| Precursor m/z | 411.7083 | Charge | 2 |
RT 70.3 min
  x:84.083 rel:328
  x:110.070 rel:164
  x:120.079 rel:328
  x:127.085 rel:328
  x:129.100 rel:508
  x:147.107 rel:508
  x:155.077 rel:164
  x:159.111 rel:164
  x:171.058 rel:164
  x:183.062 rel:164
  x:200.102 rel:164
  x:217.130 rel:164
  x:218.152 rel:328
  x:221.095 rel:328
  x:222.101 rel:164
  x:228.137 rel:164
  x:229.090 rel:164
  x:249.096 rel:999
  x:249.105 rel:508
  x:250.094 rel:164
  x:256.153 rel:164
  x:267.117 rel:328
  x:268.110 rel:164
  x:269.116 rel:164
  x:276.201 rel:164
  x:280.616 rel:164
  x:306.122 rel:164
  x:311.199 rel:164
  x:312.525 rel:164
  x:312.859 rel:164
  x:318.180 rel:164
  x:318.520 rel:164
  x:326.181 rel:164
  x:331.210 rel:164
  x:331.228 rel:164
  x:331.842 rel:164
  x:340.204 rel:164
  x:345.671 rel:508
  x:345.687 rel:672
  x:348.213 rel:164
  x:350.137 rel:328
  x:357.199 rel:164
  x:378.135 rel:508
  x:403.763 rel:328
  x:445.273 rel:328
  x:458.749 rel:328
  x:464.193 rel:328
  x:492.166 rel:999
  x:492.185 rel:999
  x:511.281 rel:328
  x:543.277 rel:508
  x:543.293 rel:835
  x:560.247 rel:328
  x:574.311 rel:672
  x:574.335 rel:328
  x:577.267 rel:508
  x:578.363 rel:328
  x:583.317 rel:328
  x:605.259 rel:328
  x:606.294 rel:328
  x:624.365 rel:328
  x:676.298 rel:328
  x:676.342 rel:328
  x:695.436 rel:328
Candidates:
- (-17.03)-QHENIAK: confident, 99%
Modifications: cyclisation to pyroglutamate on the N-terminus; Precursor error: -1.4 ppm; Bond coverage: 5 of 6; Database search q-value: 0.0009; Source protein: tRNA uridine 5-carboxymethylaminomethyl modification enzyme MnmG (mnmG, P56138); Location: 551-557; Observed mass: 821.402 Da
Peak labels: y1 at 147.107, y2 at 218.152, y3 at 331.228, y4 at 445.273, y5 at 574.311, b2 at 249.096, b3 at 378.135, b4 at 492.185, b5 at 605.259, b6 at 676.298, y1-H2O at 129.100, a3 at 350.137, a5 at 577.267, imm H at 110.070, b2 isotope at 250.094

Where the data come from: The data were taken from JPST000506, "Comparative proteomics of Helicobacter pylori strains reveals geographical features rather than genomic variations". Sample conditions: organism: Helicobacter pylori. Protein digestion was performed with trypsin.